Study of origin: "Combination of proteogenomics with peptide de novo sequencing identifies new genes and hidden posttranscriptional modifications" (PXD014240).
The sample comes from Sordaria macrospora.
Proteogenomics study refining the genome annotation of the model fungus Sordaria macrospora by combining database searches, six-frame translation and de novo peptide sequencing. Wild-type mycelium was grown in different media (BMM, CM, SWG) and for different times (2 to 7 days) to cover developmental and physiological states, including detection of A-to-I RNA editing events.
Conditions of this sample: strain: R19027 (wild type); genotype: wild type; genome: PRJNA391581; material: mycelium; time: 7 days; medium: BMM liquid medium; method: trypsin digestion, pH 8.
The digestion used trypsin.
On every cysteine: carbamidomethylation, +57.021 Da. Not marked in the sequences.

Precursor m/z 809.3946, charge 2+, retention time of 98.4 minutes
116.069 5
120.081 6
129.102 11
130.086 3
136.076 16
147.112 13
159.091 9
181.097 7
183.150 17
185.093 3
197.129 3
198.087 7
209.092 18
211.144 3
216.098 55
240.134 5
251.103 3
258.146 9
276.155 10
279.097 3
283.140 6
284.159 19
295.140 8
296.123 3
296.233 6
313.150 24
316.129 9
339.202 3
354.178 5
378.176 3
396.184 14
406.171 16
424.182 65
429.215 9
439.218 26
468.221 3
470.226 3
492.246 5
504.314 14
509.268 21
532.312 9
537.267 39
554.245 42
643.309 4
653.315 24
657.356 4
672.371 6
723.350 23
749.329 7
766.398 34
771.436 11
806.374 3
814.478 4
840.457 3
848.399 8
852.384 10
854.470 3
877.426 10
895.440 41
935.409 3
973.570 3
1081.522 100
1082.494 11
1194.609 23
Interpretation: [Gln->pyro-Glu]-QPSQIWELVDYEK (confidence 99%)
Modified residues: cyclisation to pyroglutamate on the N-terminus
Elemental formula: C75H108N16O24
Calculated monoisotopic mass: 1616.7722 Da
Error: +1.5 ppm
Cleavages seen: 11 of 12
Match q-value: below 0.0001
Protein: Translation initiation factor eIF2B subunit alpha (SMACR_01798, A0A8S9A2V9)
Location: 363-375
Taxon: Sordaria macrospora
Measured neutral mass: 1616.775 Da
Annotated peaks: y1 at 147.112, y2 at 276.155, y3 at 439.218, y4 at 554.245, y5 at 653.315, y6 at 766.398, y7 at 895.440, y8 at 1081.522, y9 at 1194.609, b2 at 209.092, b3 at 296.123, b4 at 424.182, b5 at 537.267, b6 at 723.350, b7 at 852.384, y1-H2O at 129.102, y1-NH3 at 130.086, y2-H2O at 258.146, y7-H2O at 877.426, b3-NH3 at 279.097, b4-H2O at 406.171, a2 at 181.097, a4 at 396.184, a5 at 509.268, internal PS at 185.093, internal SQ-H2O at 198.087, internal SQ at 216.098, internal PSQ-H2O at 295.140, internal PSQ at 313.150, internal WE at 316.129, internal IWE at 429.215, Imm-Y at 136.076, Imm-W at 159.091